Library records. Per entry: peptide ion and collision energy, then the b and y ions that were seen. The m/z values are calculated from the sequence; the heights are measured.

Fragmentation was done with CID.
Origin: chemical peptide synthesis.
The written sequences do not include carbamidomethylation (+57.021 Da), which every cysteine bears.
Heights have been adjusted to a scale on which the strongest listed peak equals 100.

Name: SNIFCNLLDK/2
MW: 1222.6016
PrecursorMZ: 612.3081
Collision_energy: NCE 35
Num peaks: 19
202.082 23 b2
262.140 15 y2
315.166 28 b3
375.224 11 y3
381.694 1 y6(2+)
455.229 2 y7(2+)
462.235 14 b4
488.308 6 y4
511.771 13 y8(2+)
568.792 2 y9(2+)
602.351 29 y5
622.265 6 b5
736.308 3 b6
762.381 50 y6
849.392 5 b7
909.450 100 y7
962.476 6 b8
1022.534 26 y8
1077.503 14 b9

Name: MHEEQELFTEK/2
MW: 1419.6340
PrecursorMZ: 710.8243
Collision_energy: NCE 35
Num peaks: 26
269.107 40 b2
276.155 2 y2
319.181 1 y5(2+)
328.129 1 b5(2+)
377.203 10 y3
392.650 1 b6(2+)
398.149 15 b3
449.192 1 b7(2+)
512.253 1 y8(2+)
524.271 14 y4
527.192 8 b4
573.250 1 b9(2+)
637.356 13 y5
637.772 13 b10(2+)
645.304 62 y10(2+)
655.250 6 b5
766.398 10 y6
784.293 9 b6
894.457 14 y7
897.377 14 b7
1023.499 32 y8
1044.446 15 b8
1145.493 5 b9
1152.542 100 y9
1274.536 7 b10
1289.601 5 y10

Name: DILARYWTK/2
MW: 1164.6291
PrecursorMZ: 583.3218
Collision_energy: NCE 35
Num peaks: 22
229.118 14 b2
248.160 17 y2
285.174 1 b5(2+)
299.155 1 y4(2+)
342.202 8 b3
377.206 1 y5(2+)
412.724 8 y6(2+)
413.239 8 b4
434.240 8 y3
459.745 2 b7(2+)
469.266 62 y7(2+)
510.269 5 b8(2+)
525.808 100 y8(2+)
569.341 20 b5
597.303 8 y4
732.404 14 b6
753.404 16 y5
824.441 43 y6
918.483 51 b7
937.525 45 y7
1019.531 41 b8
1050.609 1 y8

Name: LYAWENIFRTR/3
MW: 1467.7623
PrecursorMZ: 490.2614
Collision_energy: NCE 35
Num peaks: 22
175.119 1 y1
216.638 1 y3(2+)
276.167 1 y2
277.155 19 b2
290.172 1 y4(2+)
346.714 1 y5(2+)
348.192 5 b3
403.735 2 y6(2+)
432.268 1 y3
468.257 6 y7(2+)
534.271 1 b4
561.296 16 y8(2+)
579.336 1 y4
596.815 100 y9(2+)
597.309 92 b9(2+)
663.314 1 b5
678.346 20 y10(2+)
692.420 1 y5
777.357 1 b6
890.441 1 b7
1193.610 1 b9
1294.658 1 b10

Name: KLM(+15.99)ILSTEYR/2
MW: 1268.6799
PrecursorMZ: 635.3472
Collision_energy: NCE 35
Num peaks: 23
242.186 5 b2
308.199 3 b5(2+)
328.156 1 y5(2+)
338.182 100 y2
389.222 6 b3
402.238 1 b7(2+)
441.240 1 y7(2+)
467.225 5 y3
502.306 12 b4
514.758 3 y8(2+)
548.291 1 b9(2+)
568.273 16 y4
571.300 15 y9(2+)
615.390 19 b5
655.305 69 y5
702.422 5 b6
768.389 65 y6
803.470 3 b7
881.473 51 y7
932.512 59 b8
1028.508 52 y8
1095.575 7 b9
1141.592 32 y9

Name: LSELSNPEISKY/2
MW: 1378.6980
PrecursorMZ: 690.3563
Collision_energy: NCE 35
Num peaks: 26
201.123 2 b2
310.176 19 y2
330.166 17 b3
368.697 1 y6(2+)
397.208 66 y3
443.250 16 b4
469.235 1 y8(2+)
510.292 21 y4
525.777 1 y9(2+)
530.282 9 b5
590.298 18 y10(2+)
599.819 11 b11(2+)
633.814 6 y11(2+)
639.335 3 y5
644.325 43 b6
736.388 100 y6
741.378 2 b7
850.430 47 y7
870.420 17 b8
937.463 80 y8
983.504 54 b9
1050.547 30 y9
1070.536 28 b10
1179.589 18 y10
1198.631 8 b11
1266.621 6 y11

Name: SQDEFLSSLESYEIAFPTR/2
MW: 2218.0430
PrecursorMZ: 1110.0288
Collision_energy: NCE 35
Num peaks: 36
331.125 1 b3
373.219 64 y3
460.167 3 b4
520.288 100 y4
542.277 1 y9(2+)
591.325 78 y5
606.798 1 y10(2+)
607.236 5 b5
663.340 1 y11(2+)
704.409 41 y6
720.320 11 b6
750.372 1 y13(2+)
807.352 9 b7
833.452 53 y7
880.449 1 y15(2+)
894.384 6 b8
944.970 2 y16(2+)
996.515 33 y8
1007.468 14 b9
1066.513 3 y18(2+)
1083.547 71 y9
1136.511 13 b10
1212.589 86 y10
1223.543 9 b11
1325.674 39 y11
1386.606 10 b12
1412.706 51 y12
1499.738 80 y13
1515.649 18 b13
1612.822 26 y14
1628.733 30 b14
1699.770 50 b15
1759.890 8 y15
1846.838 52 b16
1888.933 2 y16
1943.891 1 b17

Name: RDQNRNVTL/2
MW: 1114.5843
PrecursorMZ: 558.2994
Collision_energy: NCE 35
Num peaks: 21
233.150 14 y2
257.622 1 b4(2+)
272.135 92 b2
301.685 1 y5(2+)
332.218 1 y3
335.673 32 b5(2+)
358.706 1 y6(2+)
392.694 51 b6(2+)
400.194 6 b3
442.228 26 b7(2+)
446.261 1 y4
480.249 7 y8(2+)
492.752 32 b8(2+)
514.237 10 b4
602.362 4 y5
670.338 5 b5
716.405 8 y6
784.381 1 b6
844.464 100 y7
883.449 1 b7
959.490 15 y8

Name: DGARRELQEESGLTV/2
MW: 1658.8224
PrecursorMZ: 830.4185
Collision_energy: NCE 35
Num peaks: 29
244.093 1 b3
332.218 1 y3
389.239 1 y4
400.194 1 b4
463.744 1 b8(2+)
476.271 1 y5
528.265 4 b9(2+)
556.295 2 b5
592.786 9 b10(2+)
605.314 1 y6
636.302 1 b11(2+)
664.813 3 b12(2+)
685.338 3 b6
708.876 1 y12(2+)
721.355 5 b13(2+)
734.357 1 y7
744.394 1 y13(2+)
771.879 13 b14(2+)
772.905 100 y14(2+)
798.422 4 b7
862.415 1 y8
926.480 1 b8
975.499 1 y9
1055.523 1 b9
1104.542 1 y10
1184.565 1 b10
1260.643 2 y11
1328.619 1 b12
1441.703 1 b13

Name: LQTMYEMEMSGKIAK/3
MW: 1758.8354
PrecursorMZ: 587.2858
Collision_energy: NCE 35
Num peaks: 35
166.121 1 y3(2+)
218.150 1 y2
230.168 1 y4(2+)
242.150 9 b2
302.195 1 y6(2+)
331.234 1 y3
343.198 1 b3
367.715 1 y7(2+)
432.236 1 y8(2+)
459.329 1 y4
474.238 1 b4
497.757 2 y9(2+)
516.350 2 y5
562.278 1 y10(2+)
603.382 2 y6
637.301 1 b5
643.810 5 y11(2+)
709.330 9 y12(2+)
715.312 1 b12(2+)
734.423 1 y7
759.854 100 y13(2+)
766.344 2 b6
771.854 1 b13(2+)
807.372 1 b14(2+)
823.883 8 y14(2+)
863.466 1 y8
897.384 1 b7
994.506 1 y9
1026.427 1 b8
1123.549 1 y10
1157.468 1 b9
1286.612 1 y11
1301.521 1 b11
1417.652 1 y12
1429.616 1 b12

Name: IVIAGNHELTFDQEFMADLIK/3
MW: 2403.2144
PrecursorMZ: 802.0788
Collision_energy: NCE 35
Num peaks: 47
244.658 1 y4(2+)
260.197 2 y2
280.176 1 y5(2+)
326.244 1 b3
353.206 1 b7(2+)
373.281 2 y3
397.281 3 b4
417.727 1 b8(2+)
419.231 1 y7(2+)
454.302 1 b5
474.269 1 b9(2+)
488.308 14 y4
524.793 4 b10(2+)
547.781 3 y9(2+)
559.345 18 y5
568.345 2 b6
598.327 5 b11(2+)
678.829 13 y11(2+)
690.385 17 y6
705.404 5 b7
729.353 15 y12(2+)
784.391 100 b14(2+)
834.447 3 b8
837.454 35 y7
850.416 22 y14(2+)
857.925 9 b15(2+)
918.945 2 y15(2+)
923.446 11 b16(2+)
947.531 11 b9
958.964 14 b17(2+)
966.496 13 y8
1004.478 12 y17(2+)
1016.478 8 b18(2+)
1039.996 8 y18(2+)
1048.579 9 b10
1073.020 20 b19(2+)
1094.555 10 y9
1096.538 35 y19(2+)
1129.562 29 b20(2+)
1195.647 6 b11
1209.582 4 y10
1310.674 3 b12
1356.650 3 y11
1438.733 1 b13
1457.698 3 y12
1567.775 1 b14
1950.927 1 y16

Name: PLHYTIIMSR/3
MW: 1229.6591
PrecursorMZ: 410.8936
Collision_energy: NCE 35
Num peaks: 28
131.579 1 y2(2+)
175.119 2 y1
197.099 4 y3(2+)
211.144 1 b2
253.641 25 y4(2+)
256.137 1 b4(2+)
262.151 18 y2
306.661 27 b5(2+)
310.183 7 y5(2+)
348.203 5 b3
360.707 3 y6(2+)
363.203 25 b6(2+)
393.191 100 y3
419.745 5 b7(2+)
442.239 4 y7(2+)
485.265 3 b8(2+)
506.276 73 y4
510.768 7 y8(2+)
511.266 7 b4
528.781 1 b9(2+)
567.310 4 y9(2+)
612.314 20 b5
619.360 18 y5
720.407 1 y6
725.398 33 b6
838.482 3 b7
883.471 1 y7
969.523 1 b8